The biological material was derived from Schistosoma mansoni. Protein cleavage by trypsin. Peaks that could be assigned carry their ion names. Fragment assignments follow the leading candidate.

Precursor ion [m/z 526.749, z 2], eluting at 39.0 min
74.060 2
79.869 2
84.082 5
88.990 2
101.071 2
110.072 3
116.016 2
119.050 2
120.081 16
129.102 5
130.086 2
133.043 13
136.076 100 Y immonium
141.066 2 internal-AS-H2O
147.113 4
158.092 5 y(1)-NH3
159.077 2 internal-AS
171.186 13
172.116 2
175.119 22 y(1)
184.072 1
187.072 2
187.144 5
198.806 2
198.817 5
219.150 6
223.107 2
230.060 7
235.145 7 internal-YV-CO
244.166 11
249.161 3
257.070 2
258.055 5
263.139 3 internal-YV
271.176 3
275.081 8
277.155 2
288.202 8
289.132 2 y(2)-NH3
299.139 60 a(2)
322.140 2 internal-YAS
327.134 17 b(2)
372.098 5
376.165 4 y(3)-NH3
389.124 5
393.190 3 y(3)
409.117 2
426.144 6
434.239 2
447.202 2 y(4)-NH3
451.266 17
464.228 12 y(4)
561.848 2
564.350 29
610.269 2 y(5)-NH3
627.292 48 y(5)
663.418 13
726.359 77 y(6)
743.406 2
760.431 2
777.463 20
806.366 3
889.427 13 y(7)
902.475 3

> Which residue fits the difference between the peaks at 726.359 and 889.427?
A difference of 163.068 is observed; it matches tyrosine (Y), residue mass 163.063.

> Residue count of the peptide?
Residues: 8.

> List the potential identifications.
YYVYASMR, almost certain, 99%

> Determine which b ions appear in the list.
b2.

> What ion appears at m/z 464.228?
Ion: y(4). m/z: 464.228. Corresponds to the last 4 residues (ASMR), charge 1+.